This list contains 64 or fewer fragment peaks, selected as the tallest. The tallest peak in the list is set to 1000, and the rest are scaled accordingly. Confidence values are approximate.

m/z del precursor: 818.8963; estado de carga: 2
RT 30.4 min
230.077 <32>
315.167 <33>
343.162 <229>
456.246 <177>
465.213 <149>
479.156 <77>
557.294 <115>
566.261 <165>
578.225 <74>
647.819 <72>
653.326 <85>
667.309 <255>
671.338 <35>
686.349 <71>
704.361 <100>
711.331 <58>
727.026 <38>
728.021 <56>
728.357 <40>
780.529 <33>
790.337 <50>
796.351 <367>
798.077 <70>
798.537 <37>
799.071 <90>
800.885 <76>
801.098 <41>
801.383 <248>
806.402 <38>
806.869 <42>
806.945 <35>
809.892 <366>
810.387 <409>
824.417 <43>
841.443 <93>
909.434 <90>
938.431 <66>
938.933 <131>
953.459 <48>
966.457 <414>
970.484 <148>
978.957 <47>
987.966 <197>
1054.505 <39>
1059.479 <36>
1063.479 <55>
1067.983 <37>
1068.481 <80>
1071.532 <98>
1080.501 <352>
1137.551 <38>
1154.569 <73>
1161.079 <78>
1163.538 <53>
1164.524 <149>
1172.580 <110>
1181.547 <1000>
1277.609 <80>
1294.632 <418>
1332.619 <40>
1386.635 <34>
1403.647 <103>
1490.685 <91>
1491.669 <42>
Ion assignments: 465.213: y4+, 566.261: y5+ +T, 667.309: y6+ +T, 796.351: y7+ +E, 909.434: y8+ +L, 966.457: y9+ +G, 1080.501: y10+ +N, 1181.547: y11+ +T, 1294.632: y12+ +I, 647.819: y12++, 704.361: y13++ +I, 230.077: b2+ +DN, 343.162: b3+ +I, 456.246: b4+ +I, 557.294: b5+ +T, 671.338: b6+ +N, 728.357: b7+ +G, 841.443: b8+ +L, 970.484: b9+ +E, 1071.532: b10+ +T, 1172.580: b11+ +T, 1332.619: b12+ +C(cam), 1403.647: b13+ +A, 1490.685: b14+ +S, 1063.479: y10-NH3+, 1163.538: y11-H2O+, 1164.524: y11-NH3+, 1277.609: y12-NH3+, 653.326: b6-H2O+, 711.331: b7-NH3+, 824.417: b8-NH3+, 953.459: b9-NH3+, 1054.505: b10-NH3+, 1154.569: b11-H2O+, 315.167: a3+, 809.892: precursor-H2O++, 810.387: precursor-NH3++
Proposed sequence: DNIITNGLETTC(cam)ASK
Confidence: 99%
Modified residues: carbamidomethylation on C12; Theoretical neutral mass: 1635.7774 Da; Mass error: +0.4 ppm; Share of listed intensity explained: 77%; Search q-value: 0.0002; Measured neutral mass: 1635.778 Da; Stretches of unproven order: D1-N2

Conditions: The sample under study is from Staphylococcus aureus. Conditions of this sample: strain: USA300 JE2; material: cells; medium: tryptic soy agar with 100 mM MgCl2; time: 24 h growth; extract: streptavidin enrichment of probe-labelled proteins. The digesting enzyme was trypsin. Peptides were fragmented with CID and the spectra were recorded on LTQ Orbitrap.